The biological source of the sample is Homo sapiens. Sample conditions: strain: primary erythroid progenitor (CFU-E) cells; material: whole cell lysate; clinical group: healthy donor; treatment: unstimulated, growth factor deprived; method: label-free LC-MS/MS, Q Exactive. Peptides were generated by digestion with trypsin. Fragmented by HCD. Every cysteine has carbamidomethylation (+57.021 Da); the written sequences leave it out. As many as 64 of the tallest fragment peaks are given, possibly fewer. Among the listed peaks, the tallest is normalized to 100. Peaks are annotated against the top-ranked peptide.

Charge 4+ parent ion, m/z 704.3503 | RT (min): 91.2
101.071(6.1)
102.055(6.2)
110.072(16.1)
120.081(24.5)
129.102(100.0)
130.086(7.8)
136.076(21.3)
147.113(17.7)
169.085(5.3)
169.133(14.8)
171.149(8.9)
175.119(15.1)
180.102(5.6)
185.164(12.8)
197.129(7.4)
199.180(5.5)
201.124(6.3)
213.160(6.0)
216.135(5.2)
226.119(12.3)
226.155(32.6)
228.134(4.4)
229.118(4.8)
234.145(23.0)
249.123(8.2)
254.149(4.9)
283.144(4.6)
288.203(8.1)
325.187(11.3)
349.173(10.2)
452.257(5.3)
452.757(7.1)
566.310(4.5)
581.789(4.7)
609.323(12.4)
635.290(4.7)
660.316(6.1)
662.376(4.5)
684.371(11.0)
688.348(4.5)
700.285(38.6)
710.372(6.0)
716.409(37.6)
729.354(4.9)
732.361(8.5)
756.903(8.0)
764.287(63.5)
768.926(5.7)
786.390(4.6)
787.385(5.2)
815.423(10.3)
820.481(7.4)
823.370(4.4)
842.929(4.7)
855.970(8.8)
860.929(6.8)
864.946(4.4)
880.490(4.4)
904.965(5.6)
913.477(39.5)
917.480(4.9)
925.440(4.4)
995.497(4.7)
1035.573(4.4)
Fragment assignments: y_1 147.113 | y_2 234.145 | y_3 349.173 | y_5 609.323 | y_6 710.372 | y_8 880.490 | y_9 995.497 | y_16^2 815.423 | y_17^2 864.946 | y_18^2 913.477 | y_20^3 684.371 | b_6 764.287 | y_1-H2O 129.102 | y_1-NH3 130.086 | y_2-H2O 216.135 | y_18-NH3^2 904.965 | b_6-CH4SO 700.285 | b_8-CH4SO 925.440 | p-CH4SO^4 688.348 | internal VGA 228.134 | internal PVG 254.149 | internal PVGA 325.187 | Q immonium 101.071 | E immonium 102.055 | H immonium 110.072 | F immonium 120.081
Top hit: TM[Oxidation]REDDPKPVGALAGHQDGITFIDSK
Confidence: 90%
Next best: none close
Mods: oxidation on M2; Formula: C120H192N34O42S; Precursor neutral mass: 2813.372 Da